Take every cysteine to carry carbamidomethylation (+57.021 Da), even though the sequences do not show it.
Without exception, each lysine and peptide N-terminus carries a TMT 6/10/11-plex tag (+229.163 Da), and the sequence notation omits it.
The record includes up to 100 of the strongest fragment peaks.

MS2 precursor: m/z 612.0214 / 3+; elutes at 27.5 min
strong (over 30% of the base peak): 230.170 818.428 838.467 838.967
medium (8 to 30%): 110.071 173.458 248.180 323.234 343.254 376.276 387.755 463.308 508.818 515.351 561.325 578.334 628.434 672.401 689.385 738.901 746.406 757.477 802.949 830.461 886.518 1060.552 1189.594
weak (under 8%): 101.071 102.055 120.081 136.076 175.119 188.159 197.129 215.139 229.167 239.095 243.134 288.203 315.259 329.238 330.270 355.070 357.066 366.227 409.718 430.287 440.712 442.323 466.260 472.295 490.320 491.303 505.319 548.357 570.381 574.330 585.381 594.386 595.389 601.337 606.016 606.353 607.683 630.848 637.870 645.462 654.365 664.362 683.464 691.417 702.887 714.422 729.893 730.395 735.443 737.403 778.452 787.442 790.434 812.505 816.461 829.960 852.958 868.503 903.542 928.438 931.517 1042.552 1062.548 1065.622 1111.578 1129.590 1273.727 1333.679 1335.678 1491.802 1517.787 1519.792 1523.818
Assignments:
- 101.071: Q immonium
- 102.055: E immonium
- 230.170: cleaved tag
- 315.259: a1
- 323.234: y3^2
- 343.254: b1
- 376.276: y1
- 387.755: y4^2
- 430.287: b2
- 508.818: y6^2
- 515.351: y2-NH3
- 561.325: b3
- 606.016: parent-H2O^3
- 606.353: parent-NH3^3
- 628.434: y3-NH3
- 645.462: y3
- 689.385: b4
- 702.887: y9^2
- 729.893: b10^2
- 730.395: b10^2 iso1
- 737.403: y10-H2O^2
- 746.406: y10^2
- 757.477: y4-NH3
- 790.434: a5
- 818.428: b5
- 886.518: y5-NH3
- 903.542: y5
- 931.517: b6
- 1042.552: b7-H2O
- 1060.552: b7
- 1189.594: b8
- 1273.727: y8
- 1491.802: y10
Possible identities:
* ISMQELEELRK - 0.99
Modifications: only the fixed ones
Molecular formula: C74[13C]8H142N18[15N]2O24S
Precursor mass error: -0.7 ppm
Explained intensity: 44%
Bond coverage: 9 of 10
Organism: Homo sapiens
Measured neutral mass: 1833.042 Da

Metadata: Origin (species): Homo sapiens. The study asks why semen from a short ejaculatory abstinence gives better sperm quality and IVF outcomes. Normal men gave a semen sample after 3–7 days of abstinence and a second one after 1–3 hours, and sperm proteomes and protein lysine modifications were compared between the two abstinence periods. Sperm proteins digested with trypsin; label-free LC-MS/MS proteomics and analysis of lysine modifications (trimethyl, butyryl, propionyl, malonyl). Recorded for this sample: material: sperm from semen; clinical group: normal. The protein sample was treated with trypsin for digestion. The peptide ions were fragmented by HCD; the mass spectrometer was Orbitrap Fusion.